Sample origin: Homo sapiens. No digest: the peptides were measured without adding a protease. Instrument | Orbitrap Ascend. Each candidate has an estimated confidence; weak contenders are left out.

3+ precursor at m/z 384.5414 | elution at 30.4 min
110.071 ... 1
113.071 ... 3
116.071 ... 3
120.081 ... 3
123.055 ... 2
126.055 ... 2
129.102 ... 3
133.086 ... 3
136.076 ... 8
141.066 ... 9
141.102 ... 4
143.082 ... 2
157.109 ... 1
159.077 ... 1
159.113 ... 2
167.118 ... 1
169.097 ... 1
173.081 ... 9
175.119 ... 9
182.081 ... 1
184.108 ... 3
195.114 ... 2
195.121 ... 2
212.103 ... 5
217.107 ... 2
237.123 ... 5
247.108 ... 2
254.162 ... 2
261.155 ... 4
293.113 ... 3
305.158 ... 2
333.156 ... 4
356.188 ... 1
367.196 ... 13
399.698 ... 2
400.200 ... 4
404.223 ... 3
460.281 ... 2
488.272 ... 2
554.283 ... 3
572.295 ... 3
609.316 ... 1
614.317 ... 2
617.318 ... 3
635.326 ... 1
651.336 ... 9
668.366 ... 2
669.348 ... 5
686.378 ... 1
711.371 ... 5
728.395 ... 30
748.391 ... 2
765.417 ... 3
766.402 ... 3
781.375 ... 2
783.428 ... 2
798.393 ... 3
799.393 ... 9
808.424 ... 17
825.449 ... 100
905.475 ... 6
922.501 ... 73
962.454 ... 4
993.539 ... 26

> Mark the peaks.
175.119 → y1 +R
728.395 → y5
825.449 → y6 +P
922.501 → y7 +P
993.539 → y8 +A
159.077 → b2 +GT
157.109 → y1-H2O
614.317 → y4-NH3
711.371 → y5-NH3
356.188 → y5-NH3²⁺
808.424 → y6-NH3
905.475 → y7-NH3
141.066 → b2-H2O
212.103 → b3-H2O
141.102 → int AP-CO
167.118 → int PP-CO
169.097 → int AP
195.114 → int PP
367.196 → int TAPP
554.283 → int PNWR
651.336 → int PPNWR
748.391 → int PPPNWR

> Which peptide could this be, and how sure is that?
GTAPPPNWRR
Confidence: 0.99
Runners-up: none found

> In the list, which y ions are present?
y1, y5, y6, y7 and y8.

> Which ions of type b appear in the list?
b2.